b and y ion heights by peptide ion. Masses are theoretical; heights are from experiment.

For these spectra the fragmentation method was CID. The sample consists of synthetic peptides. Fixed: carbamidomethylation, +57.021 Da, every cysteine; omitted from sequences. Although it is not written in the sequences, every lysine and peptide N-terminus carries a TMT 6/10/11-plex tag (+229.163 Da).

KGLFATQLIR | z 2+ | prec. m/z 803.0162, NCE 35
288.203 / 0.03 y(2)
315.700 / 0.02 y(5)^2+
401.287 / 0.05 y(3)
481.295 / 0.03 y(8)^2+
488.323 / 0.15 b(5)^2+
509.806 / 0.01 y(9)^2+
529.346 / 0.13 y(4)
538.847 / 0.13 b(6)^2+
587.428 / 0.26 b(1)
602.876 / 1.00 b(7)^2+
630.393 / 0.10 y(5)
644.450 / 0.11 b(2)
659.418 / 0.77 b(8)^2+
701.430 / 0.18 y(6)
715.960 / 0.33 b(9)^2+
757.534 / 0.22 b(3)
848.499 / 0.11 y(7)
904.602 / 0.12 b(4)
961.583 / 0.05 y(8)
975.639 / 0.12 b(5)
1018.604 / 0.40 y(9)
1076.687 / 0.10 b(6)
1204.745 / 0.13 b(7)
1317.829 / 0.13 b(8)
1430.914 / 0.26 b(9)

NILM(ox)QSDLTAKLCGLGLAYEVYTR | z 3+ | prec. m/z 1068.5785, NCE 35
344.213 / 0.02 b(1)
457.297 / 0.03 b(2)
538.298 / 0.03 y(4)
570.381 / 0.03 b(3)
830.404 / 0.02 y(6)
845.475 / 0.05 b(5)
901.441 / 0.05 y(7)
936.516 / 0.03 y(14)^2+
972.035 / 0.05 y(15)^2+
982.042 / 0.02 b(13)^2+
1010.552 / 0.03 b(14)^2+
1014.525 / 0.02 y(8)
1022.559 / 0.02 y(16)^2+
1047.534 / 1.00 b(7)
1071.547 / 0.02 y(9)
1079.101 / 0.14 y(17)^2+
1152.147 / 0.03 b(17)^2+
1180.130 / 0.03 y(19)^2+
1187.666 / 0.03 b(18)^2+
1241.652 / 0.03 y(11)
1244.159 / 0.03 y(20)^2+
1317.677 / 0.03 y(21)^2+
1333.719 / 0.05 b(20)^2+
1383.253 / 0.03 b(21)^2+
1401.683 / 0.03 y(12)
1514.767 / 0.05 y(13)

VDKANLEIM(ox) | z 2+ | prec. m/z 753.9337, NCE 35
279.137 / 0.02 y(2)
329.239 / 0.02 b(1)
436.784 / 0.01 b(4)^2+
444.266 / 0.13 b(2)
493.805 / 0.08 b(5)^2+
550.347 / 0.11 b(6)^2+
589.818 / 0.02 y(8)^2+
614.869 / 0.74 b(7)^2+
671.411 / 1.00 b(8)^2+
801.523 / 0.01 b(3)
872.561 / 0.02 b(4)
986.604 / 0.03 b(5)
1063.602 / 0.09 y(7)
1099.688 / 0.04 b(6)
1178.629 / 0.02 y(8)
1228.730 / 0.05 b(7)
1341.814 / 0.01 b(8)

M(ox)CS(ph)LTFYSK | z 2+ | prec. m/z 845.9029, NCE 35
376.276 / 0.51 y(1)
377.206 / 0.08 b(1)
463.308 / 0.18 y(2)
537.236 / 0.04 b(2)
577.788 / 1.00 y(7)^2+
626.371 / 0.23 y(3)
657.804 / 0.05 y(8)^2+
773.440 / 0.44 y(4)
817.319 / 0.05 b(4)
874.487 / 0.22 y(5)
987.571 / 0.37 y(6)
1065.435 / 0.03 b(6)
1154.570 / 0.02 y(7)
1228.498 / 0.06 b(7)
1314.600 / 0.02 y(8)

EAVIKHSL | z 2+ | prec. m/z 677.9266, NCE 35
356.193 / 0.10 y(3)
357.229 / 0.01 y(4)^2+
359.213 / 0.33 b(1)
413.771 / 0.01 y(5)^2+
430.250 / 0.37 b(2)
463.305 / 0.01 y(6)^2+
498.824 / 0.06 y(7)^2+
500.334 / 0.74 b(5)^2+
529.318 / 0.56 b(3)
568.863 / 1.00 b(6)^2+
612.379 / 0.95 b(7)^2+
642.402 / 0.36 b(4)
713.451 / 0.44 y(4)
826.535 / 0.48 y(5)
925.603 / 0.24 y(6)
996.640 / 0.41 y(7)
999.660 / 0.25 b(5)